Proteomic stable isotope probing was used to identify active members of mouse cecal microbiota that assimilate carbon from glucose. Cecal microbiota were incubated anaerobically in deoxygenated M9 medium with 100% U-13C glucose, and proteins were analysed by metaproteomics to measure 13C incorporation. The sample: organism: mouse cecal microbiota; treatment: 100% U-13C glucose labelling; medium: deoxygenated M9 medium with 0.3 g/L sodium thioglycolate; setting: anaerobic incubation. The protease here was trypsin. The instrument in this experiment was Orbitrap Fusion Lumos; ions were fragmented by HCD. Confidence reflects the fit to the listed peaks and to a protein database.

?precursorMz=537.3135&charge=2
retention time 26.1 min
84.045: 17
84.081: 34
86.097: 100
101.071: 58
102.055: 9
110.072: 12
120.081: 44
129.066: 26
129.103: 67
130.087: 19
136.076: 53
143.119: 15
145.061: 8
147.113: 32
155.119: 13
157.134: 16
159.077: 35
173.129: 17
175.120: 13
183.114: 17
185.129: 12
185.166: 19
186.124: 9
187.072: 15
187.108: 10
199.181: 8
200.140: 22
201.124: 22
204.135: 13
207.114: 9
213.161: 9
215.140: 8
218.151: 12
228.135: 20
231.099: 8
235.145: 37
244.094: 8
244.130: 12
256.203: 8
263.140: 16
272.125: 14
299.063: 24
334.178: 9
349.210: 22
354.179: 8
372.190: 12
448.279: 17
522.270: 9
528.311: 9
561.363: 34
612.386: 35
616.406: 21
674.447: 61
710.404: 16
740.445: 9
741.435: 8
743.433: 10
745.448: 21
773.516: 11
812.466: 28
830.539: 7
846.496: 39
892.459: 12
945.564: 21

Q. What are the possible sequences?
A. GAN[+0.9840]GVVLITTK
Est. probability: 98%

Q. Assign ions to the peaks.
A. 147.113: y1 | 349.210: y3 | 674.447: y6 | 773.516: y7 | 830.539: y8 | 945.564: y9 | 129.066: b2 | 244.094: b3 | 129.103: y1-H2O | 130.087: y1-NH3 | 101.071: a2 | 528.311: p-H2O²⁺ | 272.125: int. N[+0.9840]GV | 84.081: immonium K-NH3 | 86.097: immonium L/I